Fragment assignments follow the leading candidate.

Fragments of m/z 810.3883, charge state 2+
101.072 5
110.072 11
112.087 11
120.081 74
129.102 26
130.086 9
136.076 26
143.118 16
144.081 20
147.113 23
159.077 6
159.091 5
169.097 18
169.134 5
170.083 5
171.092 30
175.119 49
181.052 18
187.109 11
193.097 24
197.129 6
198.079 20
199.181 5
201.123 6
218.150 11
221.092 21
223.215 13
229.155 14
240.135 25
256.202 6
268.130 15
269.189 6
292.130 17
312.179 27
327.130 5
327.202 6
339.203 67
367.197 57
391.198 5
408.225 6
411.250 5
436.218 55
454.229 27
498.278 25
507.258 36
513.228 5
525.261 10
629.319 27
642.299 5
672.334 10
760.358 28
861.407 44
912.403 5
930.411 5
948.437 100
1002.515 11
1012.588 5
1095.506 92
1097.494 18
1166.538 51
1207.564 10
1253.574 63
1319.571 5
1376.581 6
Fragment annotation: 101.072 is Q immonium | 110.072 is H immonium | 112.087 is R-NH3 immonium | 120.081 is F immonium | 159.077 is internal SA | 169.097 is internal VS-H2O | 175.119 is y1 | 187.109 is internal VS | 240.135 is a3 | 268.130 is b3 | 312.179 is y2 | 339.203 is a4 | 367.197 is b4 | 411.250 is y3 | 436.218 is b5-H2O | 454.229 is b5 | 498.278 is y4 | 507.258 is b6-H2O | 525.261 is b6 | 629.319 is y5 | 672.334 is b7 | 760.358 is y6 | 861.407 is y7 | 948.437 is y8 | 1095.506 is y9 | 1166.538 is y10 | 1253.574 is y11
Matches:
* (-17.03)-QGVVSAFSTMMSVHR: near certain, 99%
Mods: cyclisation to pyroglutamate on the N-terminus; Molecular formula: C69H110N20O21S2; Calculated monoisotopic mass: 1618.7596 Da; Intensity explained: 69%; Bonds covered: 12 of 14; Source protein: ATP synthase peripheral stalk subunit OSCP, mitochondrial (ATP5PO, P48047); Location: 122-136; Protein's organism: Homo sapiens

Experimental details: Sample origin: Homo sapiens. Experimental condition: material: liver tissue; method: LC-MS/MS, Q Exactive HF. Peptides were fragmented with HCD.